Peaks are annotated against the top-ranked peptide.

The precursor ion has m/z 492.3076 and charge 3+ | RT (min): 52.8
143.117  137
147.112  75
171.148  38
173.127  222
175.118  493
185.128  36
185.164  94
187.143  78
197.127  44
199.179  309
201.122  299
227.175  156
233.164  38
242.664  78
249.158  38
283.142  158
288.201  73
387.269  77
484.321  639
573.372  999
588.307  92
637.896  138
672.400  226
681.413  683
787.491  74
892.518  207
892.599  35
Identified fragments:
175.118: y1 +R
288.201: y2 +L
387.269: y3 +V
484.321: y4 +P
242.664: y4²⁺
892.599: y8
573.372: y10²⁺ +PR
637.896: y11²⁺ +E
681.413: y12²⁺ +S
201.122: b2 +IS
892.518: b8
173.127: a2
197.127: internal VP
Peptide matches:
* ISEPRPIVVPVLR [50%]
* LSEPRPIVVPVLR [50%]
The I/L forms fit the peaks equally well.

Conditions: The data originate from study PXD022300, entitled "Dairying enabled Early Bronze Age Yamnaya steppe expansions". Ancient dental calculus from individuals of the western Eurasian steppe, from the Eneolithic to the Late Bronze Age, was analysed by shotgun palaeoproteomics. The aim was to detect dietary milk proteins and their animal source, and to test whether dairying began at the start of the Early Bronze Age. Each run is one individual's calculus extract. The protein sample was treated with trypsin for digestion. Measurements were performed with Q Exactive HF as the instrument.